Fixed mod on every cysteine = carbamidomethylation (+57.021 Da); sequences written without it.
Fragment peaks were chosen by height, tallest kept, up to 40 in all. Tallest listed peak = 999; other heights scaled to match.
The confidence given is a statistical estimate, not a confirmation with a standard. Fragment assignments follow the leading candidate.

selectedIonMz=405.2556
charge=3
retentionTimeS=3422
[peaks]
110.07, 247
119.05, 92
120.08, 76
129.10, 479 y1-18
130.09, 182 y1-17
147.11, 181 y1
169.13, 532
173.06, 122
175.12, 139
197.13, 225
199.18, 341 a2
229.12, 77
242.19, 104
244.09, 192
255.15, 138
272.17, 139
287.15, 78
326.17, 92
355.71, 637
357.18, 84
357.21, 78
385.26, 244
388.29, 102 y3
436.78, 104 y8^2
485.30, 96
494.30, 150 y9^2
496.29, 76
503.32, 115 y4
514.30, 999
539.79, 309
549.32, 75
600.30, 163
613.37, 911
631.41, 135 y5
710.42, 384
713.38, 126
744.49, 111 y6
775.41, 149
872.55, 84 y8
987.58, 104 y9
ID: LIDGALKDLKK
Assignment confidence: 99%
Could also be: none found
Modified residues: none
Calculated mass: 1212.7442 Da
Share of listed intensity explained: 24%
Neutral mass: 1212.745 Da
Stretches of unproven order: G4-A5, L9-K10
Probable second peptide in the scan: VPVEIPR (2+, m/z 405.25): y1 175.12, b2 197.13, y2 272.17, y3 385.26, y4 514.30, y5 613.37, y6 710.42

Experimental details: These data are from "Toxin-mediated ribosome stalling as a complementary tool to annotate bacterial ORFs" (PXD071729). Species sampled: Mycobacterium tuberculosis H37Rv. The study uses induction of the ribosome-stalling toxin VapC4 in Mycobacterium tuberculosis to find newly synthesized proteins and help annotate open reading frames. A vapC4 expression plasmid was induced (or not) with anhydrotetracycline in a parental strain and a vapBC4 deletion strain, and nascent proteins were labelled and enriched. For digestion, trypsin was used. The mass spectrometer was Orbitrap Eclipse.